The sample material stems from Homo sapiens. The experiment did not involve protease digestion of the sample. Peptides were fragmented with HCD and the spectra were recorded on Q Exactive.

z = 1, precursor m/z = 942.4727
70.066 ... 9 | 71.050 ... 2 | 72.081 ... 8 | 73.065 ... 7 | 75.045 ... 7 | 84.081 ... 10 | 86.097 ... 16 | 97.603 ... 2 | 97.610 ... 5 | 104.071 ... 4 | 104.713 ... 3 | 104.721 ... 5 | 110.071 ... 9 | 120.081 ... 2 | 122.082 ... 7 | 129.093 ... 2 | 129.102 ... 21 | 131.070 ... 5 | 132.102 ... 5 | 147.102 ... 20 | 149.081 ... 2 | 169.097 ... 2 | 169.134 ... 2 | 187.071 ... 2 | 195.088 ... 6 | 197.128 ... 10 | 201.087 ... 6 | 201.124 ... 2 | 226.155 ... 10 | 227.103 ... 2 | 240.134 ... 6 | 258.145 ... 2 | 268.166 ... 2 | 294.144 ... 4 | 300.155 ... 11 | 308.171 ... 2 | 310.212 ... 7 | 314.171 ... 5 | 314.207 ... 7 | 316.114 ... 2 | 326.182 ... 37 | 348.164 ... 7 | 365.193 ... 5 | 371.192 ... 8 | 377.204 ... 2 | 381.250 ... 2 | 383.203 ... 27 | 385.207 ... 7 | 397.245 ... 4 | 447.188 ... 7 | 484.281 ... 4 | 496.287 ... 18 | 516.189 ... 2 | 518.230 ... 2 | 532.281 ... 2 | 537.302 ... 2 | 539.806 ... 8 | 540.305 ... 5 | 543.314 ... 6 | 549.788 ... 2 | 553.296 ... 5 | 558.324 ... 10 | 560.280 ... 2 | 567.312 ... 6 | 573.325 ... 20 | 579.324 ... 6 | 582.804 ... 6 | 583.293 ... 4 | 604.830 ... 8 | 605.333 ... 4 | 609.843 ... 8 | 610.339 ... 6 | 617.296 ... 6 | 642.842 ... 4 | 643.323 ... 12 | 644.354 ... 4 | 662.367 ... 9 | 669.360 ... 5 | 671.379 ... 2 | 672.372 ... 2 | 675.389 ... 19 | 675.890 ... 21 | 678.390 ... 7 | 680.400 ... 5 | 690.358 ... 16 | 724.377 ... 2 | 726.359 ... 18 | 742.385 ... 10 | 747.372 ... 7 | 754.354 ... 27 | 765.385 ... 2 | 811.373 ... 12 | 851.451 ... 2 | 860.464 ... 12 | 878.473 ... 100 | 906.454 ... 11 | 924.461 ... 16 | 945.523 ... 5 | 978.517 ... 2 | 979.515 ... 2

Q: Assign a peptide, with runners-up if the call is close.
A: AEVM[Oxidation]LGHGL
P(correct): 99%

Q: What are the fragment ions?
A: 132.102 y1, 326.182 y3, 383.203 y4, 496.287 y5, 643.323 y6, 742.385 y7, 201.087 b2, 300.155 b3, 447.188 b4, 560.280 b5, 617.296 b6, 754.354 b7, 811.373 b8, 308.171 y3-H2O, 365.193 y4-H2O, 579.324 y6-CH4SO, 678.390 y7-CH4SO, 553.296 b6-CH4SO, 690.358 b7-CH4SO, 532.281 a5, 726.359 a7, 878.473 p-CH4SO, 924.461 p-H2O, 72.081 immonium V, 86.097 immonium L/I, 110.071 immonium H